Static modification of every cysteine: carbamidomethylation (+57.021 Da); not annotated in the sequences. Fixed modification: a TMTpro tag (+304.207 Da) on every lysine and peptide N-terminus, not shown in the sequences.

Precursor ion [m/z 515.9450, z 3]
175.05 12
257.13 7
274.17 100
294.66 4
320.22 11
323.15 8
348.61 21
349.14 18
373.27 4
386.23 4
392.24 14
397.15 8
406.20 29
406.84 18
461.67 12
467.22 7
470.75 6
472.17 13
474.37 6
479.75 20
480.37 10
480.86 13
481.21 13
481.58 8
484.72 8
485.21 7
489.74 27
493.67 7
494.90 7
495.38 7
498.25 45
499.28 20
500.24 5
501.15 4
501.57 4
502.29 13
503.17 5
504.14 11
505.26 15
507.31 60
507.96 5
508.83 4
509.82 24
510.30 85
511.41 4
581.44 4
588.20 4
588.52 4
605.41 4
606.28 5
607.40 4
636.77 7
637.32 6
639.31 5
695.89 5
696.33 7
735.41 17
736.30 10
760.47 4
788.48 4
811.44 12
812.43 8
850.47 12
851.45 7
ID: SLTEDGHEVVR (very high)
Molecular formula: C59[13C]7H109N17[15N]2O23 | Mass error: +0.8 ppm | Explained intensity: 48% | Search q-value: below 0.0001 | Protein match: Cell division inhibitor (KY5_2177, A0A291Q6S4) | Precursor neutral mass: 1544.813 Da | Stretches of unproven order: none
Annotation: 175.05 is y1; 257.13 is y2-NH3; 274.17 is y2; 320.22 is y5(2+); 348.61 is y6(2+); 373.27 is y3; 392.24 is b1; 406.20 is y7(2+); 461.67 is y8-H2O(2+); 470.75 is y8(2+); 502.29 is y4; 503.17 is y4+i; 505.26 is b2; 510.30 is p-H2O(3+); 606.28 is b3; 636.77 is b9(2+); 639.31 is y5; 696.33 is y6; 735.41 is b4; 736.30 is b4+i; 811.44 is y7; 850.47 is b5; 851.45 is b5+i

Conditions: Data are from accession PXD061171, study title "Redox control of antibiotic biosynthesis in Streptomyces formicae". Species: Streptomyces formicae. The sample: material: whole-cell biomass; medium: SFM agar; time: 5 days growth. Enzyme used for proteolysis: trypsin. Spectra were recorded on Orbitrap Eclipse using CID fragmentation. Expect fragment mass errors of up to 0.5 m/z.